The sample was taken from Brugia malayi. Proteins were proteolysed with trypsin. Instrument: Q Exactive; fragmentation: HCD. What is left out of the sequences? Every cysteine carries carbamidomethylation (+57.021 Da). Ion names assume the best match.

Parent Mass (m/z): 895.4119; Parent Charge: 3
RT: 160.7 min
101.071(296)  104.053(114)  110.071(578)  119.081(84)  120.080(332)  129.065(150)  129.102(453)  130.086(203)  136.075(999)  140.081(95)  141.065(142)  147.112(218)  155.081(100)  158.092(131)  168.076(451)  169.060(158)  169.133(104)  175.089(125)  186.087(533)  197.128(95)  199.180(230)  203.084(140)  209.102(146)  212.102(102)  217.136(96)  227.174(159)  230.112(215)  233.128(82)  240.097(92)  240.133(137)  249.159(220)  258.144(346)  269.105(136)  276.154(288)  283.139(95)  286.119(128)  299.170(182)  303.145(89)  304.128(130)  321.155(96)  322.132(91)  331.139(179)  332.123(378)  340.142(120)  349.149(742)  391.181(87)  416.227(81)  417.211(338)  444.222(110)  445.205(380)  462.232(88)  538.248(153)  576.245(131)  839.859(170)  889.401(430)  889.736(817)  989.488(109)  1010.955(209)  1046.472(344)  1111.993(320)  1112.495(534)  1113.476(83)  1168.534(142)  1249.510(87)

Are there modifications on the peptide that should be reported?
Nope.

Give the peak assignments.
* 147.112 = y1
* 276.154 = y2
* 391.181 = y3
* 538.248 = y4
* 1249.510 = y10
* 839.859 = y14 2+
* 1010.955 = y17 2+
* 1046.472 = y18 2+
* 1111.993 = y19 2+
* 1168.534 = y20 2+
* 186.087 = b2
* 349.149 = b3
* 462.232 = b4
* 129.102 = y1-H2O
* 130.086 = y1-NH3
* 258.144 = y2-H2O
* 168.076 = b2-H2O
* 169.060 = b2-NH3
* 331.139 = b3-H2O
* 332.123 = b3-NH3
* 444.222 = b4-H2O
* 445.205 = b4-NH3
* 576.245 = b5-NH3
* 101.071 = a1
* 158.092 = a2
* 321.155 = a3
* 889.401 = precursor-H2O 3+
* 889.736 = precursor-NH3 3+
* 175.089 = internal MA-CO
* 203.084 = internal MA
* 209.102 = internal HA
* 212.102 = internal TQ-H2O
* 230.112 = internal TQ
* 269.105 = internal MH
* 286.119 = internal MAT-H2O
* 299.170 = internal QIG
* 304.128 = internal MAT
* 340.142 = internal MHA
* 104.053 = M immonium
* 110.071 = H immonium
* 120.080 = F immonium
* 136.075 = Y immonium
* 1112.495 = y19 2+ 13C

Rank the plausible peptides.
QGYIMATQIGQIMHAMEQDFDEK 99%

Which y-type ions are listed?
y1, y2, y3, y4, y10, y14, y17, y18, y19 and y20.

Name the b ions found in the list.
b2, b3 and b4.

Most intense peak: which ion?
That's Y immonium at m/z 136.075, in other words the immonium ion of tyrosine.